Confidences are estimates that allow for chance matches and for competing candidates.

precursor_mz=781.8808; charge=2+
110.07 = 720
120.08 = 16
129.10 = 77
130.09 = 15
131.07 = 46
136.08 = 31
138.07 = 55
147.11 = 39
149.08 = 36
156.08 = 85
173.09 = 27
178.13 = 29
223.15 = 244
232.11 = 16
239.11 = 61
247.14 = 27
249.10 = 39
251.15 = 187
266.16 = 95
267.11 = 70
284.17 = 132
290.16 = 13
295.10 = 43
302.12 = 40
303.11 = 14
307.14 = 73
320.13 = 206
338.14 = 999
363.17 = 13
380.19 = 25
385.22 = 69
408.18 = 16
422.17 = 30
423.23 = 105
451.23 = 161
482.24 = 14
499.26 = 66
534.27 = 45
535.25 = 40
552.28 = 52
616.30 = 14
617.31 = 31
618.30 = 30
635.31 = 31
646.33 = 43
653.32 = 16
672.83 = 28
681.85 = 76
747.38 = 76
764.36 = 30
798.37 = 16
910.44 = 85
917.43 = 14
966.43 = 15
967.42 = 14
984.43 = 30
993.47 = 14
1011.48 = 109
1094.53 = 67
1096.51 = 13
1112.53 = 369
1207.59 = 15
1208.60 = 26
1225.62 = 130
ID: AEHITTYTFNTHK (firm, 99%)
Precursor error: -3.5 ppm | Explained intensity: 85% | Protein match: Centromere protein V (CENPV, Q7Z7K6) | Location: 198-210 | Protein's organism: Homo sapiens
Peak assignments:
| m/z | ion |
|---|---|
| 110.07 | H immonium |
| 120.08 | F immonium |
| 129.10 | y1-H2O |
| 130.09 | y1-NH3 |
| 136.08 | Y immonium |
| 147.11 | y1 |
| 173.09 | a2 |
| 223.15 | internal HI-CO |
| 239.11 | internal TH |
| 249.10 | internal EH-H2O |
| 251.15 | internal HI |
| 266.16 | y2-H2O |
| 267.11 | internal EH |
| 284.17 | y2 |
| 320.13 | b3-H2O |
| 338.14 | b3 |
| 363.17 | internal TFN |
| 380.19 | internal EHI |
| 385.22 | y3 |
| 423.23 | a4 |
| 451.23 | b4 |
| 482.24 | y4-NH3 |
| 499.26 | y4 |
| 534.27 | b5-H2O |
| 552.28 | b5 |
| 635.31 | b6-H2O |
| 646.33 | y5 |
| 653.32 | b6 |
| 672.83 | y11-H2O++ |
| 681.85 | y11++ |
| 747.38 | y6 |
| 798.37 | b7-H2O |
| 910.44 | y7 |
| 917.43 | b8 |
| 993.47 | y8-H2O |
| 1011.48 | y8 |
| 1112.53 | y9 |
| 1208.60 | y10-NH3 |
| 1225.62 | y10 |

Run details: Sample organism: Homo sapiens. The sample: run type: fraction series; strain: MHCC97H; material: cells; health: hepatocellular carcinoma; method: Q Exactive, data-dependent LC-MS/MS. Dissociation method: HCD.